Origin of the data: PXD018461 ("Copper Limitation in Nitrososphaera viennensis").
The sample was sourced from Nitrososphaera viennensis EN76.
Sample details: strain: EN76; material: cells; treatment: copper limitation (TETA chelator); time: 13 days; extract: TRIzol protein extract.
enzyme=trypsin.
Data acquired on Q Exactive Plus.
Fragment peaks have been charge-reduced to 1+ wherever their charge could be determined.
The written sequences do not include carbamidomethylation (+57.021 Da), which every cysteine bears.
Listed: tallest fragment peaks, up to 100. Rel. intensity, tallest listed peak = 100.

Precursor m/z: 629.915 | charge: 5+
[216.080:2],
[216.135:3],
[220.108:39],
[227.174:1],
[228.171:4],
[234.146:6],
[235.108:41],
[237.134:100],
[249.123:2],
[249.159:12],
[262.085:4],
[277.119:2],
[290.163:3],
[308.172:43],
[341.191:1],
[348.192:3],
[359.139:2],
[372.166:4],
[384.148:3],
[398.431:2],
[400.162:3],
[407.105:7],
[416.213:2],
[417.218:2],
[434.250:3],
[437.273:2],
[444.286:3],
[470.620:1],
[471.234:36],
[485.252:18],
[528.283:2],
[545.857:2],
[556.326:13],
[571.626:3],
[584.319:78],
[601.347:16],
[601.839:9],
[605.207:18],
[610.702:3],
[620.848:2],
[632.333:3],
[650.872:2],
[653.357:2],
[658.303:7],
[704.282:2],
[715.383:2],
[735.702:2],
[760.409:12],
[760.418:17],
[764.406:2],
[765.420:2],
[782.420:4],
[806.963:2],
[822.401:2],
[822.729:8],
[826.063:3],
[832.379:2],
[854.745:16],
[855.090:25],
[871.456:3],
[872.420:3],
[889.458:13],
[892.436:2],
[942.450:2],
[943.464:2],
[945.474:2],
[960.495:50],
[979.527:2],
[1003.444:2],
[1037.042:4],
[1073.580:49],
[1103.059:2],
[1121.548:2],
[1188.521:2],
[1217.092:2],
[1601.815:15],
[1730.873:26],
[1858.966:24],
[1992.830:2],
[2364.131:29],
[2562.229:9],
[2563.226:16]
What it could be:
- VHAYLPTCMDVKEGDEVKIAECRPLSK - 0.99
Modifications: only the fixed ones; Theoretical neutral mass: 3144.5406 Da; Explained intensity: 80%; Cleavages seen: 21 of 26; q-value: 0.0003; Protein match: Small ribosomal subunit protein uS17 (rps17p, A0A060HH64); Protein positions: 70-96; Taxon: Nitrososphaera viennensis; Precursor neutral mass: 3144.539 Da
Peaks accounted for:
y(2)-H2O 216.135
VK internal 228.171
y(2) 234.146
AY internal 235.108
b(2) 237.134
TC internal 262.085
b(3)-H2O 290.163
b(3) 308.172
b(6)++ 341.191
AYL internal 348.192
PTC internal 359.139
HAY internal 372.166
CMD internal 407.105
y(11)+++ 434.250
y(4) 444.286
b(4) 471.234
HAYL internal 485.252
y(9)-H2O++ 528.283
a(5) 556.326
b(5) 584.319
y(10)++ 601.347
PTCMD internal 605.207
y(11)++ 650.872
y(17)+++ 653.357
y(12)++ 715.383
y(6) 760.409
b(7)-H2O 764.406
b(7) 782.420
y(21)+++ 822.401
y(22)+++ 854.745
y(7)-H2O 871.456
y(7)-NH3 872.420
y(7) 889.458
y(23)+++ 892.436
b(8) 942.450
y(8)-NH3 943.464
y(8) 960.495
y(17)++ 979.527
y(18)++ 1037.042
y(9) 1073.580
b(10) 1188.521
y(14) 1601.815
y(15) 1730.873
y(16) 1858.966
y(20) 2364.131
y(22) 2562.229
y(22) M+1 2563.226